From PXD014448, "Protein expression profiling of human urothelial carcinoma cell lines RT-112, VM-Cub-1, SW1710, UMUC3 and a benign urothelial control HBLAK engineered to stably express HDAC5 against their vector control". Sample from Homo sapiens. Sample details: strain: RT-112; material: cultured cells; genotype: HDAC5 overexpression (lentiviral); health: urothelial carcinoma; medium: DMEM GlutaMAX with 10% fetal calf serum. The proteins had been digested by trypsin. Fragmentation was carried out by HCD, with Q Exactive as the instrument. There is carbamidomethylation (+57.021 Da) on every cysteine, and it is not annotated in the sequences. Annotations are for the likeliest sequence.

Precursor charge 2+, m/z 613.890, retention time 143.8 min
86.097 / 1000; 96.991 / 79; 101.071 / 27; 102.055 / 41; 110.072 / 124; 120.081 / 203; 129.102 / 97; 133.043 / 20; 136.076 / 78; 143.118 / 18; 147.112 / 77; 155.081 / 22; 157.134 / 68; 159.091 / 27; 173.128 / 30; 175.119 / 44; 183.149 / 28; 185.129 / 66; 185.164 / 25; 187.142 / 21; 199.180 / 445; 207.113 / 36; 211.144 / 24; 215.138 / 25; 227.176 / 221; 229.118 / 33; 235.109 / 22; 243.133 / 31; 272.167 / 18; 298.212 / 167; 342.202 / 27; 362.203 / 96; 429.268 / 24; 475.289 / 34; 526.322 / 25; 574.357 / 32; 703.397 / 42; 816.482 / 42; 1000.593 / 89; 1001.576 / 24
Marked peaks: [(147.112, "y1 +K"), (362.203, "y3 +SQ"), (475.289, "y4 +L"), (574.357, "y5 +V"), (703.397, "y6 +E"), (816.482, "y7 +L"), (1000.593, "y9 +AL"), (227.176, "b2 +LI"), (298.212, "b3 +A"), (129.102, "y1-H2O"), (199.180, "a2"), (157.134, "internal-IA-CO"), (185.129, "internal-IA"), (215.138, "internal-LE-CO"), (229.118, "internal-EV"), (243.133, "internal-LE"), (342.202, "internal-LEV"), (86.097, "Imm-L/I"), (101.071, "Imm-Q"), (102.055, "Imm-E")]
Candidate: LIALLEVLSQK
Confidence in the match: 0.99
Molecular formula: C57H103N13O16 | Theoretical neutral mass: 1225.7646 Da | Share of listed intensity explained: 75% | Bonds covered: 8 of 10